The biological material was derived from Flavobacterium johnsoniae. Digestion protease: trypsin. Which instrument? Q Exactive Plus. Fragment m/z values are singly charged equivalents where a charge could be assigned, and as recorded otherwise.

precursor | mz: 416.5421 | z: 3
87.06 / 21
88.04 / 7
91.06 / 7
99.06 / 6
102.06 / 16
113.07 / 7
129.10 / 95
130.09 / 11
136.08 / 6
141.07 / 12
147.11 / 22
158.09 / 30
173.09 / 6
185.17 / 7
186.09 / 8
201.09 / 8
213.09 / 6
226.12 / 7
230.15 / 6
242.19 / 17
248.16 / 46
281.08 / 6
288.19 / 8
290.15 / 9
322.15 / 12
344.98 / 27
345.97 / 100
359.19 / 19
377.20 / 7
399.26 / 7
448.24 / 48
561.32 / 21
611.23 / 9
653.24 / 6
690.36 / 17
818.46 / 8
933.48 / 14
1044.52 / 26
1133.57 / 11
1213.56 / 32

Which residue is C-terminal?
K, lysine.

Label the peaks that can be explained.
mz,ion
147.11,y(1) +K
248.16,y(2) +T
377.20,y(3) +E
448.24,y(4) +A
561.32,y(5) +L
690.36,y(6) +E
818.46,y(7) +K
933.48,y(8) +D
1133.57,y(10) +AE
186.09,b(2) +NA
129.10,y(1)-H2O
130.09,y(1)-NH3
230.15,y(2)-H2O
359.19,y(3)-H2O
1044.52,y(9)-H2O
87.06,a(1)
158.09,a(2)
173.09,internal-AE-CO
201.09,internal-AE
88.04,immonium D
102.06,immonium E

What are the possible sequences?
NAEDKELAETK
Certainty: 99%

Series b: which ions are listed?
b2.

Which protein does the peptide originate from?
Calcineurin-like phosphoesterase (SAMN05444388_102505, A0A1M5JGP1), residues 109 to 119.